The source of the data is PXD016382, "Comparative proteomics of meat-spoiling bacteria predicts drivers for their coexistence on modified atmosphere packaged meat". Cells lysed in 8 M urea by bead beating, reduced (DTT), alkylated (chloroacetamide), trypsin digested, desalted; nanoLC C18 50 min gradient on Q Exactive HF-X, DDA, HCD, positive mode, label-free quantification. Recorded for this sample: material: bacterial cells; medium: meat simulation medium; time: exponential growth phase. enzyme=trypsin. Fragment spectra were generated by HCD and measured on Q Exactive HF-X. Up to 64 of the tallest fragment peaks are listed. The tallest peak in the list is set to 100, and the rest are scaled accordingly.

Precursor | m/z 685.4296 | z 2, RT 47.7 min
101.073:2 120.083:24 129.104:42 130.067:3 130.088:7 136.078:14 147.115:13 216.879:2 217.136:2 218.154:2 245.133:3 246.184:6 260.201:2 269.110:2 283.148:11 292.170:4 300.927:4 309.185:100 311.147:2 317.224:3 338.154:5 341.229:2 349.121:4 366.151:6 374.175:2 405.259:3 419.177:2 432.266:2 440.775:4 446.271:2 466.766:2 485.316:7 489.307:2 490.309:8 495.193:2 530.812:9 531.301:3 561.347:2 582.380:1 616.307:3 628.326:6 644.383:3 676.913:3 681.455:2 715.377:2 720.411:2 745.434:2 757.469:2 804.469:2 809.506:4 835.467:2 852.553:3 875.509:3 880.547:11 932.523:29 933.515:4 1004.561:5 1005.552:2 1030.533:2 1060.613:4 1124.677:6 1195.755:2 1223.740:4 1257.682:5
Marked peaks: y(1) = 147.12 | y(2) = 246.18 | y(4) = 490.31 | y(5) = 561.35 | b(5) = 582.38 | b(6) = 681.46 | b(7) = 809.51 | b(7) 2+ = 405.26 | b(8) = 880.55 | b(8) 2+ = 440.78 | b(9) 2+ = 489.31 | b(10) = 1124.68 | b(11) = 1223.74 | y(1)-H2O = 129.10 | y(1)-NH3 = 130.09 | b(8)-NH3 2+ = 432.27 | a(8) = 852.55 | precursor-NH3 2+ = 676.91 | immonium Q = 101.07 | immonium F = 120.08
ID: RLAQLVQAPFVK
How sure: 99%
Theoretical neutral mass: 1368.8242 Da
Residues whose order the peaks leave open: R1-L5
Probably mixed in: FYKPFEIEVAK (2+, m/z 685.88): y(2) = 218.15 | y(3) = 317.22 | y(7) = 835.47 | y(8) = 932.52 | y(9) = 1060.61